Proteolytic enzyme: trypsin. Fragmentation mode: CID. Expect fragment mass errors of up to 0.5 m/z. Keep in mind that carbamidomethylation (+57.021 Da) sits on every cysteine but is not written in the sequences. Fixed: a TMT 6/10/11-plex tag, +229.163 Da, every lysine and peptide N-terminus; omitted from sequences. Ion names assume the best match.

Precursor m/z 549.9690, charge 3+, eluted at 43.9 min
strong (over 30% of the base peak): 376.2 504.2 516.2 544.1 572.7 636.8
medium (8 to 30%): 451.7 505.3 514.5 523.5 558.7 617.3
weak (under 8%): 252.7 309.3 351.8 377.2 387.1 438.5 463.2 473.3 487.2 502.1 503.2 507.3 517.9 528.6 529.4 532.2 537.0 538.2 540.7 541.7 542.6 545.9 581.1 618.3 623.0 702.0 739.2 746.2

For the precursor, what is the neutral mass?
Multiplying (m/z − 1.00728) by 3 gives a neutral mass of 1646.885 Da.

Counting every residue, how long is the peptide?
Number of residues: 10.

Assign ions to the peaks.
376.2 -> y1 | 377.2 -> y1 isotope | 387.1 -> b5++ | 451.7 -> b6++ | 504.2 -> y2 | 505.3 -> y2 isotope | 516.2 -> b7++ | 544.1 -> parent-H2O+++ | 572.7 -> b8++ | 617.3 -> y3 | 618.3 -> y3 isotope | 636.8 -> b9++ | 746.2 -> y4

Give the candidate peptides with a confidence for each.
{"GHMFAEELQK": "confident, 99%"}

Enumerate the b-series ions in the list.
b5, b6, b7, b8 and b9.

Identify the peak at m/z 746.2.
The ion y4 gives the peak at m/z 746.2; it corresponds to the last 4 residues (ELQK), charge 1+.

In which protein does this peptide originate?
Corrinoid adenosyltransferase MMAB (Mmab, Q9D273), residues 101 to 110.